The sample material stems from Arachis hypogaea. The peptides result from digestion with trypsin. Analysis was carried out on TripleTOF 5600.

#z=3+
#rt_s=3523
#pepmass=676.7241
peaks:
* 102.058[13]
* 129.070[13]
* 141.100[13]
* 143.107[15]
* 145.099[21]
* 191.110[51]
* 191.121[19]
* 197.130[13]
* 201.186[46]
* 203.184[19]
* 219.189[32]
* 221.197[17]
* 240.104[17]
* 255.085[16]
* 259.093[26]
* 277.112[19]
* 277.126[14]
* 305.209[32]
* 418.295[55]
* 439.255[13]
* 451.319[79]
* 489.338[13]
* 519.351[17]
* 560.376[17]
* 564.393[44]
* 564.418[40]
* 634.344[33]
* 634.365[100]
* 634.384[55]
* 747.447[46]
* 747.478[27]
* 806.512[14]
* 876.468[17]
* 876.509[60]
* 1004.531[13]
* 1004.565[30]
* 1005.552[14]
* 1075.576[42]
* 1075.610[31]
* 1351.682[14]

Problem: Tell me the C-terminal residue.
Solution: Lysine (K)

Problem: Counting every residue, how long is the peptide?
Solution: 12 residues long.

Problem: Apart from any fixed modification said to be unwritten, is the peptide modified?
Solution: Yes. Modification list: an iTRAQ 8-plex tag on the N-terminus and an iTRAQ 8-plex tag on K12.

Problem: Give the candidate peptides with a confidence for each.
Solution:
1. [+304.2054]-LTDIEQAFELLK[+304.2054], probability 99%

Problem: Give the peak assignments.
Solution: 418.295 -> b1 | 451.319 -> y1 | 519.351 -> b2 | 564.393 -> y2 | 634.365 -> b3 | 747.447 -> b4 | 876.509 -> b5 | 1004.565 -> b6 | 1075.610 -> b7 | 1351.682 -> b9

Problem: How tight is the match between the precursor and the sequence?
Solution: The calculated m/z equals 676.7327; accordingly, the error equals -12.8 ppm.

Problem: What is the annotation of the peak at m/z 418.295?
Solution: The ion b1 gives the peak at m/z 418.295; it corresponds to the first residue (L), charge 1+.